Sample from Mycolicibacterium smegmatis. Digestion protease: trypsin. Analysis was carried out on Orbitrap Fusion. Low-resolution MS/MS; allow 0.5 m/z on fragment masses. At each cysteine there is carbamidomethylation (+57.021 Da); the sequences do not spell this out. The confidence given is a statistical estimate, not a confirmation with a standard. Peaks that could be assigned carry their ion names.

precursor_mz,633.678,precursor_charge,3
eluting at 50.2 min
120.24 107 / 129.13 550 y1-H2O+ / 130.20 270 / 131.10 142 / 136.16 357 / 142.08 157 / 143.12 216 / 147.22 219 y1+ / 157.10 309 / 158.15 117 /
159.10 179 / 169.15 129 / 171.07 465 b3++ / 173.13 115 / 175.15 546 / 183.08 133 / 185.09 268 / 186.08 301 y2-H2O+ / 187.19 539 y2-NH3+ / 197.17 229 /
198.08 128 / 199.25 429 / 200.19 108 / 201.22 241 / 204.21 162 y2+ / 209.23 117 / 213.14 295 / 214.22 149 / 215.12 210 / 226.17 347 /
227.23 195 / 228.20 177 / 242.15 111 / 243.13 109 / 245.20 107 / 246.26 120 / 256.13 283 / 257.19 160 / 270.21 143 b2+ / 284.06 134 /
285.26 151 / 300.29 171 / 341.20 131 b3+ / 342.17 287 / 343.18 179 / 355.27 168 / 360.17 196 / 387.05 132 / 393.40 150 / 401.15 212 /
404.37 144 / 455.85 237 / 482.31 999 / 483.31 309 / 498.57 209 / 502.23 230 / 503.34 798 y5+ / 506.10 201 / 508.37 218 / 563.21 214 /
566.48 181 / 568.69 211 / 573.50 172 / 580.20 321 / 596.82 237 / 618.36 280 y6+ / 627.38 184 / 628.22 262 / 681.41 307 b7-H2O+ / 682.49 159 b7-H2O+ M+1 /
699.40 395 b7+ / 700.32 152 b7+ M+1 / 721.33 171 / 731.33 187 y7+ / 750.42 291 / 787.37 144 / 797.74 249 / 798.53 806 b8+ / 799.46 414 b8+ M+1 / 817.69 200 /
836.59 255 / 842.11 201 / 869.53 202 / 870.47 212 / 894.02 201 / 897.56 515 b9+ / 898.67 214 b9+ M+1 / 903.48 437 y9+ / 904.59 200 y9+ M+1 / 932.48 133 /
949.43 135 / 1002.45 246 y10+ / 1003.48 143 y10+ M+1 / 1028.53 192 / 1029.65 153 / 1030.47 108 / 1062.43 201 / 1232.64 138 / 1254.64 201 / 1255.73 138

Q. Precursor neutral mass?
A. It comes to 1898.012 Da, via (m/z − 1.00728) × 3.

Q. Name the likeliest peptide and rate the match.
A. LRAEGATVVVGDIDPTTGK
How sure: very strong, 99%

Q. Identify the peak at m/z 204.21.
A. For m/z 204.21, the assignment is y2+: the last 2 residues (GK), charge 1+.

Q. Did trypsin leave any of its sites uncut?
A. 1 left uncut: after R2.

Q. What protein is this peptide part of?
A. Short chain dehydrogenase (MSMEG_2598, A0QVJ7), residues 29 to 47.